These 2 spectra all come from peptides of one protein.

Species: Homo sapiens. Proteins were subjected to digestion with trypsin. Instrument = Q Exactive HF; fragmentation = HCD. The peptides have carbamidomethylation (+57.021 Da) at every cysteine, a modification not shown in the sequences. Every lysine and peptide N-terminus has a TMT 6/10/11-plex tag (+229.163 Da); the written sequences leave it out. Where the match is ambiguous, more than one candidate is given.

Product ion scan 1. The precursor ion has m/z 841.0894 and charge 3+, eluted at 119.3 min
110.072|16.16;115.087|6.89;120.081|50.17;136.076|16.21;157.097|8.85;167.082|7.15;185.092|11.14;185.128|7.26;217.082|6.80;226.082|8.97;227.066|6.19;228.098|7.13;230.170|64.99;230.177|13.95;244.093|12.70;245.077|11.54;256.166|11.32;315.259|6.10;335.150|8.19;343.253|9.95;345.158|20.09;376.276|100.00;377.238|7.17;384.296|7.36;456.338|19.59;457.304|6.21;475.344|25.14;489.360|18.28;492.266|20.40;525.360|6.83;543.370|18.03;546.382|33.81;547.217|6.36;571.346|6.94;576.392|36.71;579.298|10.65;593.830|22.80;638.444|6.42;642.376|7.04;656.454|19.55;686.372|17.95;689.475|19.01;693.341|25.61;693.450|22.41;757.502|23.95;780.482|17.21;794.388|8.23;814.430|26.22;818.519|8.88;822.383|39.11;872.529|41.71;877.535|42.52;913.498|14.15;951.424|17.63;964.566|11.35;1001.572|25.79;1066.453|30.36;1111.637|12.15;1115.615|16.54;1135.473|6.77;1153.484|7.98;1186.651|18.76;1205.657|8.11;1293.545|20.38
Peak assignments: imm. F = 120.081, internal-SP-CO = 157.097, internal-SP-H2O = 167.082, internal-SP = 185.092, internal-ED-CO = 217.082, internal-NE-H2O = 226.082, internal-ED-H2O = 227.066, whole tag = 230.170, internal-NE = 244.093, internal-ED = 245.077, y1 = 376.276, b1 = 377.238, y2 = 489.360, b2 = 492.266, y3 = 546.382, b3 = 579.298, b4 = 693.341, y4 = 693.450, y5 = 780.482, a5 = 794.388, b5 = 822.383, y6 = 877.535, b6 = 951.424, y7 = 964.566, b7 = 1066.453, y8 = 1111.637, b8-H2O = 1135.473, b8 = 1153.484, b10-H2O = 1293.545
ID: FDSNEEDSASVFSPSFGLK
How sure: high, 99%

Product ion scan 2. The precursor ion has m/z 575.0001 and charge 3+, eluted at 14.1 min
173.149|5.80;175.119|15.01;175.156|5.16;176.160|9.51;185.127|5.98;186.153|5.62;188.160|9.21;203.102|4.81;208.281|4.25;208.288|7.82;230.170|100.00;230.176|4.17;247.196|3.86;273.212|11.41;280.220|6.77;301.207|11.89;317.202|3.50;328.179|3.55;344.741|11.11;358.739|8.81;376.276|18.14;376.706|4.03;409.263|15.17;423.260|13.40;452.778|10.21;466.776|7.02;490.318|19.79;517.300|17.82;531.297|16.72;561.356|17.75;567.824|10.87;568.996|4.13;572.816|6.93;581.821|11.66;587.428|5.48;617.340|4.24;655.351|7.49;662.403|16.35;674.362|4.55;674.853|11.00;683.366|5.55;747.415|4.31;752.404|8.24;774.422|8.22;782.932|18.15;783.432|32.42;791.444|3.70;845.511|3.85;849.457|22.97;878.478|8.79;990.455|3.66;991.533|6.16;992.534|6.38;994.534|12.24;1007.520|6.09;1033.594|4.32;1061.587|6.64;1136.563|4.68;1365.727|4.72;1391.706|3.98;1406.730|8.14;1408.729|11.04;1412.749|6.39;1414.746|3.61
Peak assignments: whole tag = 230.170, b2++ = 358.739, y1 = 376.276, b3++ = 423.260, b4++ = 466.776, y2 = 490.318, b5++ = 531.297, y3 = 561.356, parent-H2O+++ = 568.996, b6-H2O++ = 572.816, b6++ = 581.821, b1 = 587.428, b7++ = 617.340, y4 = 662.403, b8++ = 674.362, y5-NH3 = 774.422, y5 = 791.444, b3 = 845.511, y6 = 878.478, y7 = 1007.520, a5 = 1033.594, b5 = 1061.587, y8 = 1136.563
ID: KEESETANK
How sure: high, 99%

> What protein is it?
DNA topoisomerase 2-beta (TOP2B, Q02880).